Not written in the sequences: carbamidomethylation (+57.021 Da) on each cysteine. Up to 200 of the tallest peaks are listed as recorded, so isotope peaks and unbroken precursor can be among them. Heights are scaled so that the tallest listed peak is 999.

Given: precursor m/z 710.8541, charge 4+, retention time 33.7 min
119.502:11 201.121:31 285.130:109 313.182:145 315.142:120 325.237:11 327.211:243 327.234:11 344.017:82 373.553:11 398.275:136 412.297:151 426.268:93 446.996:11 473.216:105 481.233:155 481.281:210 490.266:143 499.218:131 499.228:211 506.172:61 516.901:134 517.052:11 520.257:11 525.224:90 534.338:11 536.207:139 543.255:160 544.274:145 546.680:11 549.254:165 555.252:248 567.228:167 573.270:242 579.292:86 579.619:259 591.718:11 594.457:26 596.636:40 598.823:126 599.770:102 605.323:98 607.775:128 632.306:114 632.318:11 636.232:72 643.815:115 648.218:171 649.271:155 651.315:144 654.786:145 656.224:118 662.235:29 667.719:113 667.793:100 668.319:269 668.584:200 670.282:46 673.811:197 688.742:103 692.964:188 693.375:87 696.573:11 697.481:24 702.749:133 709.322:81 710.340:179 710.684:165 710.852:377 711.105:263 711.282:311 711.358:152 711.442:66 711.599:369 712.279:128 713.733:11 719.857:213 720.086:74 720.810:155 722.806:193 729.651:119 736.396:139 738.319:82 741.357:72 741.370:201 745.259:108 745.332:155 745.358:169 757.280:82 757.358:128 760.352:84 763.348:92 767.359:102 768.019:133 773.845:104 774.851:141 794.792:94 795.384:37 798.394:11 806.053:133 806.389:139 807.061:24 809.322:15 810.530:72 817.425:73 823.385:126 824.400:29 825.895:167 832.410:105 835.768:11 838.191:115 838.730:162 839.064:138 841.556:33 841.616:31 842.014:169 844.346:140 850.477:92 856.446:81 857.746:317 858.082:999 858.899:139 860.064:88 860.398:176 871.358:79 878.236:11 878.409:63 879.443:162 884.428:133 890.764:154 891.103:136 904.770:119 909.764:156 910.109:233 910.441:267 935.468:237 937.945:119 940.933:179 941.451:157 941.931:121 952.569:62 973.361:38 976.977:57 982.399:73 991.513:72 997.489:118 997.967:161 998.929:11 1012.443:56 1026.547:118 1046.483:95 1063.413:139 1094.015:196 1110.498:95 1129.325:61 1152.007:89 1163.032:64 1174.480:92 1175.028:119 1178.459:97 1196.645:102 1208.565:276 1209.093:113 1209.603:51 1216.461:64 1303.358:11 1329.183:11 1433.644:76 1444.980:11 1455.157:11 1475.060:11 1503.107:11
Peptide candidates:
  IGVGVIDGHIYAVGGSHGCIHHNSVER: 99%
Mods: only the fixed ones
Error: -2.2 ppm
Intensity explained: 21%
Species: Homo sapiens
Measured neutral mass: 2839.387 Da
Residues the ladder does not order: G8-I10, G15-H17, G18-C19, H22-N23, S24-R27
Marked peaks: 710.852 = precursor⁴⁺; 857.746 = y24³⁺; 1208.565 = y10; 711.105 = precursor⁴⁺+i; 481.281 = b10²⁺; 741.370 = y6; 1094.015 = y20²⁺; 860.398 = y7-H2O; 549.254 = y15³⁺; 838.730 = y23³⁺; 909.764 = y26³⁺; 745.332 = y13²⁺; 890.764 = y25³⁺; 711.358 = precursor⁴⁺+2i; 490.266 = y4; 858.899 = y16²⁺; 839.064 = y23³⁺+i; 398.275 = a5; 891.103 = y25³⁺+i; 768.019 = y21³⁺; 823.385 = y15²⁺; 773.845 = y14²⁺; 426.268 = b5; 991.513 = y8; 878.409 = y7

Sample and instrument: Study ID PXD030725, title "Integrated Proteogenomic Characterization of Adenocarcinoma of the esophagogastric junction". The sample comes from Homo sapiens. Sample conditions: material: esophagogastric junction tissue. The enzyme used for digestion was trypsin. Data acquired on autoflex.